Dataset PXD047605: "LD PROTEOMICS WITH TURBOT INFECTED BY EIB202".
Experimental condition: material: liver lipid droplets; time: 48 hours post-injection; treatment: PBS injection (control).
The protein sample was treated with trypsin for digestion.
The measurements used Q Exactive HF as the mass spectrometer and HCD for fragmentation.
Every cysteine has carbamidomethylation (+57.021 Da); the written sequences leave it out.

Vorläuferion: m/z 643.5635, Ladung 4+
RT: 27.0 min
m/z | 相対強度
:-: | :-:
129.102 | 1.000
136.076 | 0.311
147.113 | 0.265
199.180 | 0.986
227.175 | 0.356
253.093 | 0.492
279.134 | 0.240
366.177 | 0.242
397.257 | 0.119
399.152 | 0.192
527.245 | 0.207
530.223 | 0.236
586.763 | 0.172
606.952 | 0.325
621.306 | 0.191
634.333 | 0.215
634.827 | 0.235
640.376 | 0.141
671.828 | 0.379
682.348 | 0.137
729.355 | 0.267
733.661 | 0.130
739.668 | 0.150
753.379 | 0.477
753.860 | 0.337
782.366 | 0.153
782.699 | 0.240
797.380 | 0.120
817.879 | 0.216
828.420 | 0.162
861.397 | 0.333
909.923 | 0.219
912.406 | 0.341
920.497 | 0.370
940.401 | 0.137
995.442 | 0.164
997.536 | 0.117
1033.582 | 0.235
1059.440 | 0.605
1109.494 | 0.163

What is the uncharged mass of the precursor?
2570.225 Da, i.e. (m/z − 1.00728) × 4.

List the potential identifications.
LLKPGDEPSEYTDEEDIKDHLK
How sure: probable

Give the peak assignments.
147.11	y1
397.26	y3
640.38	y5
997.54	y8
621.31	y10^2
671.83	y11^2
817.88	y13^2
861.40	y14^2
909.92	y15^2
606.95	y15^3
739.67	y19^3
782.37	y20^3
227.18	b2
129.10	y1-H2O
199.18	a2
366.18	internal DHL
399.15	internal PGDE
136.08	immonium Y
782.70	y20^3 M+1
Probable second peptide in the scan: LIM(+15.99)DDSFSVSR/2 at m/z 643.31, with y6 682.35, y7 797.38, y8 912.41, y9 1059.44